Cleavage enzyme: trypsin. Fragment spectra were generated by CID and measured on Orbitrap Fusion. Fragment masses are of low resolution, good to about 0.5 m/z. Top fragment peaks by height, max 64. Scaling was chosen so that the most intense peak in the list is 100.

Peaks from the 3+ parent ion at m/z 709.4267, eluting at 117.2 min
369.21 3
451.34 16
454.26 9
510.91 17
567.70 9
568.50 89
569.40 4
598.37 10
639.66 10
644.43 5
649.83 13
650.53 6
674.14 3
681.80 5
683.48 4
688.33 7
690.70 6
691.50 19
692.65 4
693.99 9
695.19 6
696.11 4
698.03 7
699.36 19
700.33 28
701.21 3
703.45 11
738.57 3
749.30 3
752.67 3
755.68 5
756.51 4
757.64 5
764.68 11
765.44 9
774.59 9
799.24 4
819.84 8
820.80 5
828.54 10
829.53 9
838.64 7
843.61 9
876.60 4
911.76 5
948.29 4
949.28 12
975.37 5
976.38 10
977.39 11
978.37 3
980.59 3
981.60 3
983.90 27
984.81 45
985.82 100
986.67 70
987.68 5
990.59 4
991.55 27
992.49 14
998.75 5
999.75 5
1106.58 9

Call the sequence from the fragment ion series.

Charge 3+ and m/z 709.4267 put the neutral mass of the precursor at 2125.258 Da.

The y ladder begins at 19.018 (water plus a proton) and is read from the C-terminus:
y1 451.34: +432.32 = K(+304.21)
y2 598.37: +147.03 = F
y3 699.36: +100.99 = T
y4 828.54: +129.18 = E
y5 991.55: +163.01 = Y
y6 1106.58: +115.03 = D
Last y ion to MH+: 1019.69 = residues left unassigned

That gives (1019.69 Da)DYETFK[TMTpro]; these steps do not settle the rest.

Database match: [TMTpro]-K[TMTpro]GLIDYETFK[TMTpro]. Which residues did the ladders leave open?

[TMTpro]-K[TMTpro]GLI accounts for the 1019.69 gap (calc. 1019.699).
The peptide's calculated mass is 2125.260 Da.

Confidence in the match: 0.99
Identified fragments: 451.34 -> y_1; 454.26 -> b_3^2+; 510.91 -> b_4^2+; 568.50 -> b_5^2+; 598.37 -> y_2; 649.83 -> b_6^2+; 699.36 -> y_3; 703.45 -> prec-18^3+; 828.54 -> y_4; 838.64 -> b_9^2+; 991.55 -> y_5; 992.49 -> y_5 13C; 1106.58 -> y_6